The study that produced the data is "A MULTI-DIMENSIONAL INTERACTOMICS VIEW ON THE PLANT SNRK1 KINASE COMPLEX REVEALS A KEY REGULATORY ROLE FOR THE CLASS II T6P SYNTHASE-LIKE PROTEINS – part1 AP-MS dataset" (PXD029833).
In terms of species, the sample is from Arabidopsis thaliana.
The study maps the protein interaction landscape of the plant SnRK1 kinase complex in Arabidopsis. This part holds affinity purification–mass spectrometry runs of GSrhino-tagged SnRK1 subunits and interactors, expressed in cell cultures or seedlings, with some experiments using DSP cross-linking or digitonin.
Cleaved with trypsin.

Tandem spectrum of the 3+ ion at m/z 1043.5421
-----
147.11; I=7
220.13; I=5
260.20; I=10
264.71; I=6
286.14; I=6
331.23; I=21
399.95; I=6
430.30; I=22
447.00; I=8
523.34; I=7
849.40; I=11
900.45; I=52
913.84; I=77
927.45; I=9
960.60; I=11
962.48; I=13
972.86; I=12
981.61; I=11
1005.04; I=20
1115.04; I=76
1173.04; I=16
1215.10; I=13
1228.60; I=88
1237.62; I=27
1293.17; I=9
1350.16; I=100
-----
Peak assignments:
- 147.11: y1 +K
- 260.20: y2 +L
- 331.23: y3 +A
- 430.30: y4 +V
- 913.84: y25^3+
- 927.45: b17^2+
- 1115.04: b20^2+ +PYD
- 1228.60: b22^2+ +NL
- 1350.16: b24^2+ +KD
- 286.14: int. DVA
Peptide call: (-17.03)-QYDGSGRPYPRPLVQVGPYDNLKDVALK
Confidence in the match: 0.90
Close rivals: none found
Modifications: cyclisation to pyroglutamate on the N-terminus
Formula: C142H218N38O42
Backbone bonds with an ion: 8 of 27
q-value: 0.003
Measured neutral mass: 3127.604 Da
Order not fixed by the main ion series: Q1-D3, G4-G17, P18-D20, N21-L22, K23-D24